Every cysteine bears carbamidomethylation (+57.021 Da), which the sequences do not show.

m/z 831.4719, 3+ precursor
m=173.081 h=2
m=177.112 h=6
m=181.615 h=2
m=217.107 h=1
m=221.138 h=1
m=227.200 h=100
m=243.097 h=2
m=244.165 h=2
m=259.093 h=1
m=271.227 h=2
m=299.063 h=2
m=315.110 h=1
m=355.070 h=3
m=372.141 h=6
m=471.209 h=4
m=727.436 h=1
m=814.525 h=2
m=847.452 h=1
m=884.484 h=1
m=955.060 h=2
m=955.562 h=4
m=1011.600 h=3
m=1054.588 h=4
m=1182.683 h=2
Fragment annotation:
  244.165 y2
  884.484 y8
  1054.588 y10
  1182.683 y11
  955.060 y18++
  1011.600 y19++
  243.097 b2
  372.141 b3
  471.209 b4
  955.562 y18++ iso1
Top candidate: (ac)-AEEVIGTVKEVLKGIIENVNAPK, very likely, 90%
Mods: acetylation on the N-terminus
Molecular formula: C111H190N28O36
Precursor error: +1.6 ppm
Intensity explained: 19%
Protein's organism: Drosophila melanogaster

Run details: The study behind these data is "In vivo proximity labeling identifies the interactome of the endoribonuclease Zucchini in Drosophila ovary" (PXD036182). Sampled organism(s): Drosophila melanogaster. Sample details: material: ovary; extract: streptavidin-enriched biotinylated peptides. Proteins were subjected to digestion with trypsin. For these measurements the instrument was Orbitrap Eclipse and fragmentation was done by HCD.